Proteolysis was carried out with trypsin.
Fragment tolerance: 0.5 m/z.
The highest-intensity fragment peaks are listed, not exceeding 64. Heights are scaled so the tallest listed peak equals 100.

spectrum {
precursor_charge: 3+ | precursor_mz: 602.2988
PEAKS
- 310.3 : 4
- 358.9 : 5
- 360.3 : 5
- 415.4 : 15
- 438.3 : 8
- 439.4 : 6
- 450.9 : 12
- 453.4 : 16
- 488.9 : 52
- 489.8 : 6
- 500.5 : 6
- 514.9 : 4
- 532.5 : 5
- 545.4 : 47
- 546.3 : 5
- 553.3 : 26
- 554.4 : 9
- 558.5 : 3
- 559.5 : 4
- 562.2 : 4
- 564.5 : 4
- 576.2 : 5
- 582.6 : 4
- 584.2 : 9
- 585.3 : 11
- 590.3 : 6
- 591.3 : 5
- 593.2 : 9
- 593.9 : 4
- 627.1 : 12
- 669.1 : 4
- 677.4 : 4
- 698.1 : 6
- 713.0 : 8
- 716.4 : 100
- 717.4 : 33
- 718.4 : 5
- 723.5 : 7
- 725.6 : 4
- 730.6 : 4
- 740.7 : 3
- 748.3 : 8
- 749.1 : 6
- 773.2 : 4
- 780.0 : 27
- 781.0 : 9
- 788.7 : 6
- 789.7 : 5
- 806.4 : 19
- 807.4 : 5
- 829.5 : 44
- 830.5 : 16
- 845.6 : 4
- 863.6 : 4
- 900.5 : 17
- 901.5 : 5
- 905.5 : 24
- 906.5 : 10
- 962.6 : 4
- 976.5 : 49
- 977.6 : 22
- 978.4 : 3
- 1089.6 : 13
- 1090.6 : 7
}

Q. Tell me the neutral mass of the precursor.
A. The m/z less the proton mass (1.00728), all multiplied by 3, is 1803.875 Da.

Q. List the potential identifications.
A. VFLMGEEVALYDGAYK 0.99

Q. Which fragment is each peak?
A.
310.3 y_2 +YK
438.3 y_4 +GA
553.3 y_5 +D
716.4 y_6 +Y
829.5 y_7 +L
415.4 y_7²⁺
900.5 y_8 +A
450.9 y_8²⁺
500.5 y_9²⁺ +V
723.5 y_13²⁺
780.0 y_14²⁺ +L
360.3 b_3 +VFL
677.4 b_6 +MGE
806.4 b_7 +E
905.5 b_8 +V
453.4 b_8²⁺
976.5 b_9 +A
488.9 b_9²⁺
1089.6 b_10 +L
545.4 b_10²⁺
627.1 b_11²⁺ +Y
713.0 b_13²⁺ +DG
554.4 y_5 iso1
717.4 y_6 iso1
807.4 b_7 iso1
830.5 y_7 iso1
901.5 y_8 iso1
906.5 b_8 iso1
977.6 b_9 iso1
1090.6 b_10 iso1

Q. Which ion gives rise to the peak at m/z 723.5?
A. m/z 723.5 is labelled y_13²⁺, which refers to the last 13 residues (MGEEVALYDGAYK), charge 2+.